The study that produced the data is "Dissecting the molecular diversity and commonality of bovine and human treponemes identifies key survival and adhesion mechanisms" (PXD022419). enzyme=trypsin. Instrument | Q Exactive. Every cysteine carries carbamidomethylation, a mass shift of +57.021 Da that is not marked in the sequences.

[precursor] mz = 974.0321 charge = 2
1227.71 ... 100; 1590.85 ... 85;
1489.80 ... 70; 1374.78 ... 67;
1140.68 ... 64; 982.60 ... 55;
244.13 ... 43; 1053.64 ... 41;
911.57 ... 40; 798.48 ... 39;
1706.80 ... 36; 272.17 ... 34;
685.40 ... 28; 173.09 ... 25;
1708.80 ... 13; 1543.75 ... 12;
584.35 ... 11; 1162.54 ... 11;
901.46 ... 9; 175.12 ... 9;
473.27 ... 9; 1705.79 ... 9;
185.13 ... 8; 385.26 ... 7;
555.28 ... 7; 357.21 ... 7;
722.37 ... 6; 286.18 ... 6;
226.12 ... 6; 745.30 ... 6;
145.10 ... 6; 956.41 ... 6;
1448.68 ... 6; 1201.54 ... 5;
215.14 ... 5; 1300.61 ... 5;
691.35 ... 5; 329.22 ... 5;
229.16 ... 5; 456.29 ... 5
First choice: TAALTDFSSAALLTQAIPR
Match probability: 0.99
PTMs: none; Calculated mass: 1946.0473 Da
Fragment matches: 175.12 (y1); 272.17 (y2); 385.26 (y3); 456.29 (y4); 584.35 (y5); 685.40 (y6); 798.48 (y7); 911.57 (y8); 982.60 (y9); 1053.64 (y10); 1140.68 (y11); 1227.71 (y12); 1374.78 (y13); 1489.80 (y14); 1590.85 (y15); 173.09 (b2); 244.13 (b3); 357.21 (b4); 226.12 (b3-H2O); 555.28 (b6-H2O); 145.10 (a2); 329.22 (a4); 185.13 (int. AL); 215.14 (int. LT); 286.18 (int. ALT)